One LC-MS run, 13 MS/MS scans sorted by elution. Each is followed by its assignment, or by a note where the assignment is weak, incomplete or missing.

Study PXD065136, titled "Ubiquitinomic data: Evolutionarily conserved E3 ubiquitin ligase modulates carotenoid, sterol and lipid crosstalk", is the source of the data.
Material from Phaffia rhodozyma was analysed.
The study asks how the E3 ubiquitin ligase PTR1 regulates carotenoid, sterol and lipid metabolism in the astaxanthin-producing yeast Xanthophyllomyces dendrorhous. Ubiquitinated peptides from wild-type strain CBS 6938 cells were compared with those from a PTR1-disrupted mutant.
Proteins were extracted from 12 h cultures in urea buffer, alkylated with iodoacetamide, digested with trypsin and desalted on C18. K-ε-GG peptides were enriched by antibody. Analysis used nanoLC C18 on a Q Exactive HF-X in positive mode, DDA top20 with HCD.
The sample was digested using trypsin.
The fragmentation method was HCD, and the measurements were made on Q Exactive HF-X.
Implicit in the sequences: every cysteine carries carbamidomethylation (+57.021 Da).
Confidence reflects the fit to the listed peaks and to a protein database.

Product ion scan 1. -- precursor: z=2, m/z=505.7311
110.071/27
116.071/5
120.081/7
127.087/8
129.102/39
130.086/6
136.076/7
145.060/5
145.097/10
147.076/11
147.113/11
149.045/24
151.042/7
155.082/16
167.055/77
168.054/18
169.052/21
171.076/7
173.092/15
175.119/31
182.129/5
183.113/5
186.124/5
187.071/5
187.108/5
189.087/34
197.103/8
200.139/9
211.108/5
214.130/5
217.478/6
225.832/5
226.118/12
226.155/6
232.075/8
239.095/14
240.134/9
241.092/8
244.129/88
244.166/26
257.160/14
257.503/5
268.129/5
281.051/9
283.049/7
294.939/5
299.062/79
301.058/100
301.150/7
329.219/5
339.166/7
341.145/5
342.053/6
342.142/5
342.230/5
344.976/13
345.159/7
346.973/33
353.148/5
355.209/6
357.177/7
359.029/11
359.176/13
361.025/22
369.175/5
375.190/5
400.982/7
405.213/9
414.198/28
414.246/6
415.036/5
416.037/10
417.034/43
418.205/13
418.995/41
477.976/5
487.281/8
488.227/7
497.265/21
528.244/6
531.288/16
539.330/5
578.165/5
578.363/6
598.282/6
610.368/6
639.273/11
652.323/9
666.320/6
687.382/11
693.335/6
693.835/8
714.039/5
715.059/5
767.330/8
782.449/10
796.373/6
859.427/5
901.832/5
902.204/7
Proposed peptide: unassigned

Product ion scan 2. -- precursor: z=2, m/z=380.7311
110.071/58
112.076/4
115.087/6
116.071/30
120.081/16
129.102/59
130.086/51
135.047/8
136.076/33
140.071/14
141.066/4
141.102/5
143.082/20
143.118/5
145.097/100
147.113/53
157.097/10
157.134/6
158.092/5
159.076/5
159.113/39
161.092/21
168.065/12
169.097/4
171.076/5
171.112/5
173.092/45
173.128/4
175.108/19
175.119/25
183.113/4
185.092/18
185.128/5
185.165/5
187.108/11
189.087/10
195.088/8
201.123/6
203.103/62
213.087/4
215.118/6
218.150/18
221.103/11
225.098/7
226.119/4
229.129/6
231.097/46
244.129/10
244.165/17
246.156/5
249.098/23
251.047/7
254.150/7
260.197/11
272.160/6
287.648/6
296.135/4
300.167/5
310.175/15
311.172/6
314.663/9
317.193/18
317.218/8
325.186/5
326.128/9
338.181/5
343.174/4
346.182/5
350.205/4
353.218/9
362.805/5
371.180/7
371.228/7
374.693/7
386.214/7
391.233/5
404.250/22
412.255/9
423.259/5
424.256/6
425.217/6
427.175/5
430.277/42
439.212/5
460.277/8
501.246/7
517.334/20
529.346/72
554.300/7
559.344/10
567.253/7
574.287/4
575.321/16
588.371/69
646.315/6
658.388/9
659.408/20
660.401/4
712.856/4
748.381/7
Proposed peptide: TAALSVAK (confident)
Monoisotopic mass: 759.4491 Da | Matched intensity: 33% | Bond coverage: 7 of 7 | Taxon: Phaffia rhodozyma
Assigned peaks: y1 = 147.113; y2 = 218.150; y3 = 317.218; y4 = 404.250; y5 = 517.334; y6 = 588.371; y7 = 659.408; b2 = 173.092; b3 = 244.129; y1-H2O = 129.102; y1-NH3 = 130.086; y2-NH3 = 201.123; b3-H2O = 226.119; a2 = 145.097; internal-ALS-H2O = 254.150; internal-ALS = 272.160; internal-ALSV = 371.228

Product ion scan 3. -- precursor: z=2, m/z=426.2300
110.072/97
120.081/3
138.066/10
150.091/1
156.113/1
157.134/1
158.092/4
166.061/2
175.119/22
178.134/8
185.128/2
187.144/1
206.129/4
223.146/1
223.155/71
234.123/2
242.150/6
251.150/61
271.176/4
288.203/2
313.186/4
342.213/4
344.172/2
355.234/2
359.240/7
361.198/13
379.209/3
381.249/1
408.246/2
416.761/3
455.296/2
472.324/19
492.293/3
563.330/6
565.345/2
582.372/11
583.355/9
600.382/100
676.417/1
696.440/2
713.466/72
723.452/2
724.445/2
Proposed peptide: no reliable match

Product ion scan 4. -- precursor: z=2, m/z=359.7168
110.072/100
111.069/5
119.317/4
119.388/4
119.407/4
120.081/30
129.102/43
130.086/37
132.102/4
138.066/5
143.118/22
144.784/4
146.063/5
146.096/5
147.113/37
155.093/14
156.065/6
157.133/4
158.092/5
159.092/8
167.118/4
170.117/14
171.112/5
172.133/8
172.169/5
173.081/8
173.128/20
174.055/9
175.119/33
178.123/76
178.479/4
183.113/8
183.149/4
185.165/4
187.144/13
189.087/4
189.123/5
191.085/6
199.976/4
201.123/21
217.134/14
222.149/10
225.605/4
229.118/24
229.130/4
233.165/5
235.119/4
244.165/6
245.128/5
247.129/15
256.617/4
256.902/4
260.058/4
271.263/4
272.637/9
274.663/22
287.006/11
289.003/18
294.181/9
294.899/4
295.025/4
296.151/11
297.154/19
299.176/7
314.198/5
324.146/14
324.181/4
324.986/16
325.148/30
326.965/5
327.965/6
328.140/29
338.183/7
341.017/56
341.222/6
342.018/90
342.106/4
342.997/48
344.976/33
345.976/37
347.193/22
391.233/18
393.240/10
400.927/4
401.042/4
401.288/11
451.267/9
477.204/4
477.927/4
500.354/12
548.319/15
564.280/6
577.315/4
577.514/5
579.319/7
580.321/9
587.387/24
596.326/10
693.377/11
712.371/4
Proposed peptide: unassigned

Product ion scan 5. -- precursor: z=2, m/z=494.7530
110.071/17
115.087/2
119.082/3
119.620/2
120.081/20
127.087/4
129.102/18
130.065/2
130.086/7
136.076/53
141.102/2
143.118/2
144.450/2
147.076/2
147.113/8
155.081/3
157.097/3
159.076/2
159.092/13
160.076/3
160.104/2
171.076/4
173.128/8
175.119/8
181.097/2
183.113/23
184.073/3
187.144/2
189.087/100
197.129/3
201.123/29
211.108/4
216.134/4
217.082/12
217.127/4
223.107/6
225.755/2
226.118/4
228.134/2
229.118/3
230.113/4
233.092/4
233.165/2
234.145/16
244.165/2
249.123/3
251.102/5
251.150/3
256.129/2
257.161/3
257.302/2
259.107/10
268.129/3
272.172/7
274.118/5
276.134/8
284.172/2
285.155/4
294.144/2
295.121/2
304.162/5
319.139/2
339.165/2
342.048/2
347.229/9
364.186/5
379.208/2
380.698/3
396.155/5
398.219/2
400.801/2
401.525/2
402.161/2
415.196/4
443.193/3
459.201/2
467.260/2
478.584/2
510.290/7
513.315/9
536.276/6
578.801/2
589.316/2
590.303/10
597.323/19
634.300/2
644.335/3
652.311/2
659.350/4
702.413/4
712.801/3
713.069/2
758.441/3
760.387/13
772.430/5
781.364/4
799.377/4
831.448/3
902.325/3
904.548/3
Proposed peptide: EVYSYLSK (fairly confident)
Monoisotopic mass: 987.4913 Da | Matched intensity: 30% | Bond coverage: 6 of 7 | Taxon: Phaffia rhodozyma
Assigned peaks: y1 = 147.113; y2 = 234.145; y3 = 347.229; y4 = 510.290; y5 = 597.323; y6 = 760.387; y6^2 = 380.698; b2 = 229.118; y1-H2O = 129.102; y1-NH3 = 130.086; y2-H2O = 216.134; b2-H2O = 211.108; a2 = 201.123; a3 = 364.186; Imm-Y = 136.076

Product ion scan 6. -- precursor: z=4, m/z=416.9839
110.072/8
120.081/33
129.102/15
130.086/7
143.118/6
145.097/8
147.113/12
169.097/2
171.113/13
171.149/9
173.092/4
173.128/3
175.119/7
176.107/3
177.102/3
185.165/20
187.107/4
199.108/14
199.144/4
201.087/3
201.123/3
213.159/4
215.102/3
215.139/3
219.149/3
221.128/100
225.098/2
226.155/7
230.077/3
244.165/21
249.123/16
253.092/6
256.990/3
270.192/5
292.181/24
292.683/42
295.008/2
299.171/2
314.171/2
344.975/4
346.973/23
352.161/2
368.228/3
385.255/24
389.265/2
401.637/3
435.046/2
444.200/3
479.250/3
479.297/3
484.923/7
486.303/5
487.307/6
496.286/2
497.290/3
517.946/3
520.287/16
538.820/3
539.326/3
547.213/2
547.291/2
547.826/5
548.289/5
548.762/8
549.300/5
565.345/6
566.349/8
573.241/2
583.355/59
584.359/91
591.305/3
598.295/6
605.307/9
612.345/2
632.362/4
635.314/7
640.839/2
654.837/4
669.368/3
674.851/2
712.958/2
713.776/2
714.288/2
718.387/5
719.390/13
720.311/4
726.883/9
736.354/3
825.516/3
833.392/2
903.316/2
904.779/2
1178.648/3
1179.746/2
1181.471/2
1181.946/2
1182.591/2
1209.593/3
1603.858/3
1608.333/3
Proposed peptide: LVDNEHTVRPFIPK (confident)
Monoisotopic mass: 1663.9046 Da | Matched intensity: 20% | Bond coverage: 9 of 13 | Taxon: Phaffia rhodozyma
Assigned peaks: y1 = 147.113; y2 = 244.165; y8^2 = 479.297; y9^2 = 547.826; y10^2 = 612.345; y11^2 = 669.368; y12^2 = 726.883; y12^3 = 484.923; y13^3 = 517.946; b2 = 213.159; b11^2 = 654.837; y1-H2O = 129.102; y1-NH3 = 130.086; y2-H2O = 226.155; y4-H2O = 486.303; y9-H2O^2 = 538.820; a2 = 185.165; Imm-H = 110.072; Imm-F = 120.081; y9-H2O^2 13C = 539.326

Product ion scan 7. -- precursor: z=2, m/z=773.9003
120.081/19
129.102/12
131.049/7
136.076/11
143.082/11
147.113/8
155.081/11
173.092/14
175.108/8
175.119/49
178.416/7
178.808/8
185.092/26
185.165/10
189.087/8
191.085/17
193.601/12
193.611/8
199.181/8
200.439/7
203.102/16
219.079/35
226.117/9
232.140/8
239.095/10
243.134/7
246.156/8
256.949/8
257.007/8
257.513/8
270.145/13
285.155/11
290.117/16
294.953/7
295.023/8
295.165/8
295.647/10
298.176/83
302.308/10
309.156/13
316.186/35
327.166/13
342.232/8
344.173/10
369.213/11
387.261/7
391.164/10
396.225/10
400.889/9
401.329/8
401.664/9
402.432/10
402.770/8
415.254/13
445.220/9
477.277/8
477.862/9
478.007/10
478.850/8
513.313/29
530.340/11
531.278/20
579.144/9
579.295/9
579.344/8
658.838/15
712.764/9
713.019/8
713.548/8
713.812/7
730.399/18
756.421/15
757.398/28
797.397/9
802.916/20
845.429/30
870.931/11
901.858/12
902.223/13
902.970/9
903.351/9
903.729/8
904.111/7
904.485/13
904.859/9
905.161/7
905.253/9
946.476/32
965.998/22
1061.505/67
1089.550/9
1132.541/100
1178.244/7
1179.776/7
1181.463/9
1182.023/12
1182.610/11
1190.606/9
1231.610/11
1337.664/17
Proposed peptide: no confident match

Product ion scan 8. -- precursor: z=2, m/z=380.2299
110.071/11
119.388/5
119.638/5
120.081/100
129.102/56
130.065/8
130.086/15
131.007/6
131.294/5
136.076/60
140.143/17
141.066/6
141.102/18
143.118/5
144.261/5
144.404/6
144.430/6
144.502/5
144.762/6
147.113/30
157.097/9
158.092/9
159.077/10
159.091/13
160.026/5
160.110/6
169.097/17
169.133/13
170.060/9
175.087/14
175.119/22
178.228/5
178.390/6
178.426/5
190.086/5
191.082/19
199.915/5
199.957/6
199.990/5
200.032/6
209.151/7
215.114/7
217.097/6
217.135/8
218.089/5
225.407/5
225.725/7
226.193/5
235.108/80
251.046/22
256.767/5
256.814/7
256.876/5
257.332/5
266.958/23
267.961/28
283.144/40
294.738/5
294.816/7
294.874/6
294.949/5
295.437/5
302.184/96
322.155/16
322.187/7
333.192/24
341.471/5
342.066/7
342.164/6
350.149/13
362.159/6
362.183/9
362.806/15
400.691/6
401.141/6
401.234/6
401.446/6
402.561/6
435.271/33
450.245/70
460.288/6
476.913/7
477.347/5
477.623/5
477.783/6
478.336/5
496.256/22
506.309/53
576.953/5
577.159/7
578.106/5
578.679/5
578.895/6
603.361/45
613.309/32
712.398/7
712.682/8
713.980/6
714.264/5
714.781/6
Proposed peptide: GVPALFR (leaning)
Assigned peaks: y1 = 175.119; y2 = 322.187; y3 = 435.271; y4 = 506.309; y5 = 603.361; y5^2 = 302.184; b2 = 157.097; y1-NH3 = 158.092; a2 = 129.102; Imm-F = 120.081

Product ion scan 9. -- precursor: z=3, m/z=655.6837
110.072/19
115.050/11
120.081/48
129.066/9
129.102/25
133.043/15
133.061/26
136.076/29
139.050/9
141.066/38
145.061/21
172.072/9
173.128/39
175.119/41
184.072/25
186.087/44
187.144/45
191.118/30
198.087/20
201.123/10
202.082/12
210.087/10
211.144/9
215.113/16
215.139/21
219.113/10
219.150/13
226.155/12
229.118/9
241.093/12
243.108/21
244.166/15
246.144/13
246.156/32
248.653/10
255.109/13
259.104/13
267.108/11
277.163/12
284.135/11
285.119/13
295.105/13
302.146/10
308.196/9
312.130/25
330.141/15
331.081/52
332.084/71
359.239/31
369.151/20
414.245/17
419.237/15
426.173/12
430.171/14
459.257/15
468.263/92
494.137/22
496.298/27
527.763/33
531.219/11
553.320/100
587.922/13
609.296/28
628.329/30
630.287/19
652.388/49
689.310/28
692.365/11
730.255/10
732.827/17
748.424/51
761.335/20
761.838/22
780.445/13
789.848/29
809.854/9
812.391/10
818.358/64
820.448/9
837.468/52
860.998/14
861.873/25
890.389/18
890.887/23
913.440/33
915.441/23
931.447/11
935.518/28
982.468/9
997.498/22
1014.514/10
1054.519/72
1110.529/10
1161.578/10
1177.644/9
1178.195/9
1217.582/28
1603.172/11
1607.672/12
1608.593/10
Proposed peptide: TYEHVSLTVPPLPEGTPK (fairly confident)
Monoisotopic mass: 1964.0255 Da | Matched intensity: 16% | Bond coverage: 6 of 17 | Taxon: Phaffia rhodozyma
Assigned peaks: y2 = 244.166; y6 = 628.329; y9 = 935.518; y9^2 = 468.263; b4 = 531.219; b5 = 630.287; b8 = 931.447; y1-H2O = 129.102; y2-H2O = 226.155; y8-H2O = 820.448; y9-H2O^2 = 459.257; b7-H2O = 812.391; b8-H2O = 913.440; Imm-H = 110.072; Imm-Y = 136.076
Probably mixed in: GGAGSGGGSCYGCGQVGHLAR, 3+, precursor 655.62. Ions: b2 = 115.050; y1 = 175.119; b3 = 186.087; b4 = 243.108; y2 = 246.156; b5 = 330.141; y3 = 359.239; y4 = 496.298; y5 = 553.320; y6 = 652.388; y7 = 780.445; y8 = 837.468; y9 = 997.498; y10 = 1054.519; y11 = 1217.582

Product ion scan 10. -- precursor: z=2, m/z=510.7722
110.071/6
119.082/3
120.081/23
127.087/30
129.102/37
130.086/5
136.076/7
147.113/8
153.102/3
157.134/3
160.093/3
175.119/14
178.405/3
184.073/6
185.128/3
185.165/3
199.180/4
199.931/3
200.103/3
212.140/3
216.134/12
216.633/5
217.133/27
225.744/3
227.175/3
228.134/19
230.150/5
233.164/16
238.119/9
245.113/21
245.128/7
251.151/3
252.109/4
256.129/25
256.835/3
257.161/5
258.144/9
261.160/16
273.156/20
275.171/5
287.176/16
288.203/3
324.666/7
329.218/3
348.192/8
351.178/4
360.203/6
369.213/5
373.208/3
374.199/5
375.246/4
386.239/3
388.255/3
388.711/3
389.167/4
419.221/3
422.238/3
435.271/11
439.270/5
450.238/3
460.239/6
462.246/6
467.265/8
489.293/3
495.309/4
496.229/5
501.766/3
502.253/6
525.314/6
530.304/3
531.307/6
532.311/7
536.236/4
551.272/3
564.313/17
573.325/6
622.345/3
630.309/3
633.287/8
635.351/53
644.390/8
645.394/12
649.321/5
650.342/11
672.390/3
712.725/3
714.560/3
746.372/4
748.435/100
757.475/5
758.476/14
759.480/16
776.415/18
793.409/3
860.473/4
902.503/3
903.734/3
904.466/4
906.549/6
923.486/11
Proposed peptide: GGLEELFQK (tentative)
Assigned peaks: y1 = 147.113; y2 = 275.171; y3 = 422.238; y6 = 793.409; b3 = 228.134; b7 = 746.372; y1-H2O = 129.102; y1-NH3 = 130.086; y2-H2O = 257.161; y2-NH3 = 258.144; precursor-H2O^2 = 501.766; precursor-NH3^2 = 502.253; Imm-F = 120.081

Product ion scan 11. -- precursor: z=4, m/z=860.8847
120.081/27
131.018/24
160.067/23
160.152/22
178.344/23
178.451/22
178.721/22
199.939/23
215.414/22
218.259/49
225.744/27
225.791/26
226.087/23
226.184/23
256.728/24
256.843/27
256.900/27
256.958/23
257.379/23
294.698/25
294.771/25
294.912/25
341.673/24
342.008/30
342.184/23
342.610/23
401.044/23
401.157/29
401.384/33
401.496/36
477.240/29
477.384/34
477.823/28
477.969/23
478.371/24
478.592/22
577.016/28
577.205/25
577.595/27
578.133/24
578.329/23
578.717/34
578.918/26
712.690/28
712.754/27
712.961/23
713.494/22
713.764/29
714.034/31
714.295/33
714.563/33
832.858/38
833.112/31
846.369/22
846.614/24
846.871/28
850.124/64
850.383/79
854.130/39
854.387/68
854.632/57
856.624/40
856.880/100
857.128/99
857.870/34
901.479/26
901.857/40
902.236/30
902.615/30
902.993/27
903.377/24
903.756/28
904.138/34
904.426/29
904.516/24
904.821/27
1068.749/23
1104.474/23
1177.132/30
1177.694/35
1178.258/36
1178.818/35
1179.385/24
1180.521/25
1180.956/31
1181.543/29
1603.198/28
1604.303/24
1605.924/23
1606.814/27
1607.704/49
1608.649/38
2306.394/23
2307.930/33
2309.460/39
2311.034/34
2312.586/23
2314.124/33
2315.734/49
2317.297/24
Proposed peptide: no peptide assigned

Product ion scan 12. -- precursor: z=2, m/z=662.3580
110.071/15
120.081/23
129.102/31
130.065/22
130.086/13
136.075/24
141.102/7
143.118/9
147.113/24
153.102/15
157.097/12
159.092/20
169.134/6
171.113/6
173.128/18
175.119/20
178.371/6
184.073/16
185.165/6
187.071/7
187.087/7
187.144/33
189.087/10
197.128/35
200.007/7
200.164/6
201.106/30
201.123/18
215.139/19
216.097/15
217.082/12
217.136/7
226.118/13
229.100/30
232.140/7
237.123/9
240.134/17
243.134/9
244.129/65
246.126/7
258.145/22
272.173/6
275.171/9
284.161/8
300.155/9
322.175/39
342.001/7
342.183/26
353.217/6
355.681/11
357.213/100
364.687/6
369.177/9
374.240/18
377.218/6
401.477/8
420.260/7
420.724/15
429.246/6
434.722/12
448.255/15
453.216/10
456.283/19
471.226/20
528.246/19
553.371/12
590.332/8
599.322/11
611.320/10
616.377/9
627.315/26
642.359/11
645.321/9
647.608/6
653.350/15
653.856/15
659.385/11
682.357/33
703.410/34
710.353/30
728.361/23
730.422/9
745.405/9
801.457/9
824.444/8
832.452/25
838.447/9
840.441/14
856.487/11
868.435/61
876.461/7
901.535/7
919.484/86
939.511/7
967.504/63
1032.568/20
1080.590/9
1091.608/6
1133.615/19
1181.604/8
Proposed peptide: no peptide assigned

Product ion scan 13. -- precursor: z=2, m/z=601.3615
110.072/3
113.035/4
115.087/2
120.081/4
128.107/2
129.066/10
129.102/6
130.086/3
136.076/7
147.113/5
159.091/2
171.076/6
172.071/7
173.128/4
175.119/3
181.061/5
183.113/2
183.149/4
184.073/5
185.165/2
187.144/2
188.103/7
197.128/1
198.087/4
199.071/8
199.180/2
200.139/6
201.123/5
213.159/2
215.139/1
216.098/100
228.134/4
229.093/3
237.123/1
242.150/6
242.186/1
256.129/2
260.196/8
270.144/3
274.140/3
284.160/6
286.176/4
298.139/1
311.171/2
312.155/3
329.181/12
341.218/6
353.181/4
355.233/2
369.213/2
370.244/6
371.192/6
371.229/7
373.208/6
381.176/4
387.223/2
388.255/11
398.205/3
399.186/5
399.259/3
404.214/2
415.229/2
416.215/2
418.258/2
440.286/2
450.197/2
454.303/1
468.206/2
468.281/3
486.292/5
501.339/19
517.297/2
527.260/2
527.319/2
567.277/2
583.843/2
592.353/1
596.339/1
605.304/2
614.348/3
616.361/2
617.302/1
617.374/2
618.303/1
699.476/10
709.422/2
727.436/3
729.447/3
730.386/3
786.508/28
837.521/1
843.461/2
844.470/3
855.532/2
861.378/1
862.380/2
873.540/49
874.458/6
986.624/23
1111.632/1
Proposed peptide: TNLSSVVLQLK (confident)
Monoisotopic mass: 1200.7078 Da | Matched intensity: 70% | Bond coverage: 8 of 10 | Taxon: Phaffia rhodozyma
Assigned peaks: y1 = 147.113; y2 = 260.196; y3 = 388.255; y4 = 501.339; y6 = 699.476; y7 = 786.508; y8 = 873.540; y9 = 986.624; b2 = 216.098; b3 = 329.181; b4 = 416.215; y1-H2O = 129.102; y1-NH3 = 130.086; y2-H2O = 242.186; y3-H2O = 370.244; y3-NH3 = 371.229; y8-H2O = 855.532; b2-H2O = 198.087; b2-NH3 = 199.071; b3-H2O = 311.171; b3-NH3 = 312.155; b4-H2O = 398.205; b4-NH3 = 399.186; a2 = 188.103; precursor-H2O^2 = 592.353; internal-LS-CO = 173.128; internal-LS-H2O = 183.113; internal-VL-CO = 185.165; internal-NL-CO = 200.139; internal-LS = 201.123; internal-VL = 213.159; internal-NL = 228.134; internal-LQ = 242.150; internal-SSV-H2O = 256.129; internal-SSV = 274.140; internal-SVV = 286.176; internal-VLQ = 341.218; internal-LQL = 355.233; internal-SSVV = 373.208; internal-LSSV = 387.223; internal-SVVL = 399.259; internal-VVLQ = 440.286; internal-VLQL = 454.303